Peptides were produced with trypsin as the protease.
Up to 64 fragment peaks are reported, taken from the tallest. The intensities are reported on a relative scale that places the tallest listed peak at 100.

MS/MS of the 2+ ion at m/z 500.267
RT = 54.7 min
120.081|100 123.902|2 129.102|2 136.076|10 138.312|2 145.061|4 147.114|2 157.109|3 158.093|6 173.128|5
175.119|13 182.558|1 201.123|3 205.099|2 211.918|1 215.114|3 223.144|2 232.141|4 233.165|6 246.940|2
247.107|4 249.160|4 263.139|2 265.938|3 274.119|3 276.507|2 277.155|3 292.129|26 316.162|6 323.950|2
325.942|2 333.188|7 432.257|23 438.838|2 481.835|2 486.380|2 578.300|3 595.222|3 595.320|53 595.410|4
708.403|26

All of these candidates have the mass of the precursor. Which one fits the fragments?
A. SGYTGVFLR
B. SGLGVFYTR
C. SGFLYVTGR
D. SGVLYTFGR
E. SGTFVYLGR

Selected: C, SGFLYVTGR.

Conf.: 99%
Peak identities:
120.08,imm F
136.08,imm Y
145.06,b2
157.11,y1-18
158.09,y1-17
173.13,int. VT-28
175.12,y1
201.12,int. VT
205.10,int. GF
215.11,y2-17
232.14,y2
249.16,int. LY-28
263.14,int. YV
274.12,b3-18
277.16,int. LY
292.13,b3
316.16,y3-17
333.19,y3
432.26,y4
578.30,y5-17
595.32,y5
708.40,y6